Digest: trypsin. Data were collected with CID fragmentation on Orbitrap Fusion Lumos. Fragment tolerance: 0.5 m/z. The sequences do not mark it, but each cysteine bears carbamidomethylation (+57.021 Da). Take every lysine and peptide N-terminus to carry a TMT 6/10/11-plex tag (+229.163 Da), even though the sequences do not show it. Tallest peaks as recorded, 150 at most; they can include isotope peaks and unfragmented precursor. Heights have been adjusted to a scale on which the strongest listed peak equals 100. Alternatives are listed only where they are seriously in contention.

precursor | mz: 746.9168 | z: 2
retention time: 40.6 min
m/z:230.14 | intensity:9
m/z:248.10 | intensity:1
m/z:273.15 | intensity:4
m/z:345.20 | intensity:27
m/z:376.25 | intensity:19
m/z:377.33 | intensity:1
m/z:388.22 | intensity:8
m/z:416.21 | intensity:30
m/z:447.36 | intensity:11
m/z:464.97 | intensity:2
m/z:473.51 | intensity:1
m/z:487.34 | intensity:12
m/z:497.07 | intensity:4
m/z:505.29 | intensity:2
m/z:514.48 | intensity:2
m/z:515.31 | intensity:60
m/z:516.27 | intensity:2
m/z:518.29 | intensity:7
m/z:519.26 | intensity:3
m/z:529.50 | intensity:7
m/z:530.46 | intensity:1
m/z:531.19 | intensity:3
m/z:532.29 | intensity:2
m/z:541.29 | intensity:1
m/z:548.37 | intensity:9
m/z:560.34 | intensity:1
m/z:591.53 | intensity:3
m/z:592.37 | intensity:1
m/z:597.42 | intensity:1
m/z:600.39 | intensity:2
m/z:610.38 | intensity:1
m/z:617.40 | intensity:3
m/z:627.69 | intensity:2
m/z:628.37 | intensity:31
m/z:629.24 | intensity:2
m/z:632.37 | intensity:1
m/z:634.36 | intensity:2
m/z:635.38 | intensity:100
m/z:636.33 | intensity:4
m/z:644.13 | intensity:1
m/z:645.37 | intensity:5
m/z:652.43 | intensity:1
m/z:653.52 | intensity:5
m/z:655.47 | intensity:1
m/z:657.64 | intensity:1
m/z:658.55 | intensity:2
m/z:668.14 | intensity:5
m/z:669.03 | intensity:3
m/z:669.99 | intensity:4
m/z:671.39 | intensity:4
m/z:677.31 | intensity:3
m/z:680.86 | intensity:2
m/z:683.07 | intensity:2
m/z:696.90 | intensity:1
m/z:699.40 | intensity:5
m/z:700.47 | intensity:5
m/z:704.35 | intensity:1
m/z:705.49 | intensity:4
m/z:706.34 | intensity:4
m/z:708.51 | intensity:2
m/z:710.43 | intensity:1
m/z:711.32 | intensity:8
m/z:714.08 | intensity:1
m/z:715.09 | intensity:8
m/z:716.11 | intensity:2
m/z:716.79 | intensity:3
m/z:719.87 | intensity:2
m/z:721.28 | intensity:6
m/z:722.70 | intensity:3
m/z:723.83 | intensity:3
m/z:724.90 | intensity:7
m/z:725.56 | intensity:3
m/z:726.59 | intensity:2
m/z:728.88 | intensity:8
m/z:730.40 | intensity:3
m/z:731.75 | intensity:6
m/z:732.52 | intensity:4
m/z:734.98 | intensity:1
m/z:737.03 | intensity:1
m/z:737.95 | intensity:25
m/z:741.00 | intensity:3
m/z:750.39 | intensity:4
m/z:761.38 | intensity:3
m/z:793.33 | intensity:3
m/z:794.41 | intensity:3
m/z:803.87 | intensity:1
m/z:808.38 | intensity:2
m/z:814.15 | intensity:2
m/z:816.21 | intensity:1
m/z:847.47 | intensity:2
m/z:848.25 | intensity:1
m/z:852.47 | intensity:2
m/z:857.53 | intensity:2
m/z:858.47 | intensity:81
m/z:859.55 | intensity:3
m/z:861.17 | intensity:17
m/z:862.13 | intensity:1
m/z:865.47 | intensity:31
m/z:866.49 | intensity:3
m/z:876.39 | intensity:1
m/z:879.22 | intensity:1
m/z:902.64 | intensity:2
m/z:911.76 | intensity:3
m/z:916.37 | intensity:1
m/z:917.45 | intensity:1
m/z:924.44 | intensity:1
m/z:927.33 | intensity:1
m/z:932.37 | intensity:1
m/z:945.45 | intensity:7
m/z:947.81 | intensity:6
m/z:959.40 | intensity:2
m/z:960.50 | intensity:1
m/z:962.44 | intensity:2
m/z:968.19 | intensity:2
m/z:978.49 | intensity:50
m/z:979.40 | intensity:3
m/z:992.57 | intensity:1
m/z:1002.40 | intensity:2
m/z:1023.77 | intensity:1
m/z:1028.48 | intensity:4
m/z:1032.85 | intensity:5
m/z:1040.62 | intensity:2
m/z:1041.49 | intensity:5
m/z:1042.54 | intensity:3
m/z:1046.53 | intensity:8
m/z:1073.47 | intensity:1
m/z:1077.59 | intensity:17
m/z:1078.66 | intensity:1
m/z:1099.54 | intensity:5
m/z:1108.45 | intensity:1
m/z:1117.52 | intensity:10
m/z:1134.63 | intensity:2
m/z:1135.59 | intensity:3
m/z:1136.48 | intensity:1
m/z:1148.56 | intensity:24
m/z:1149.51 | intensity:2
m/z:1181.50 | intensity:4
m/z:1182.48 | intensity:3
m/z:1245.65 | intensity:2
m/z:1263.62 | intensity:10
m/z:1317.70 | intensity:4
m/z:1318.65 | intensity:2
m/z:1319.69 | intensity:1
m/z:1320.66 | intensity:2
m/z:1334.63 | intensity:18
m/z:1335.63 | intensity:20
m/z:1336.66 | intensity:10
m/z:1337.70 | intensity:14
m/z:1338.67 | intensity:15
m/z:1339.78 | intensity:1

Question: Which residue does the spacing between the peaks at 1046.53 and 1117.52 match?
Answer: gap=70.99; residue=alanine (A); residue mass=71.04

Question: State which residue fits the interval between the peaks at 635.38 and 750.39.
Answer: Subtraction gives 115.01, which matches the residue mass of aspartate (D) (115.03).

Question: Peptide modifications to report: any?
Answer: The answer is no.

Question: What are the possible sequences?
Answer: DAVLDDSTAK
Estimated confidence: very high

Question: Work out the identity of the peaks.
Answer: y1 at 376.25, y2 at 447.36, y3 at 548.37, y4 at 635.38, y5 at 750.39, y6 at 865.47, y7 at 978.49, y8 at 1077.59, y9 at 1148.56, b1 at 345.20, b2 at 416.21, b3 at 515.31, b4 at 628.37, b6 at 858.47, b7 at 945.45, b8 at 1046.53, b9 at 1117.52, y4-H2O at 617.40, b8-H2O at 1028.48, b9-H2O at 1099.54, a2 at 388.22, a3 at 487.34, a4 at 600.39, precursor-H2O++ at 737.95, y1 isotope at 377.33, b3 isotope at 516.27, b4 isotope at 629.24, y4 isotope at 636.33, b6 isotope at 859.55, y6 isotope at 866.49, y7 isotope at 979.40, y8 isotope at 1078.66, y9 isotope at 1149.51

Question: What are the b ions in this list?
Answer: b1, b2, b3, b4, b6, b7, b8 and b9.

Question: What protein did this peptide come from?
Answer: Protein Daple (CCDC88C, Q9P219), residues 852 to 861.

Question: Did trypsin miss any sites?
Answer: None present.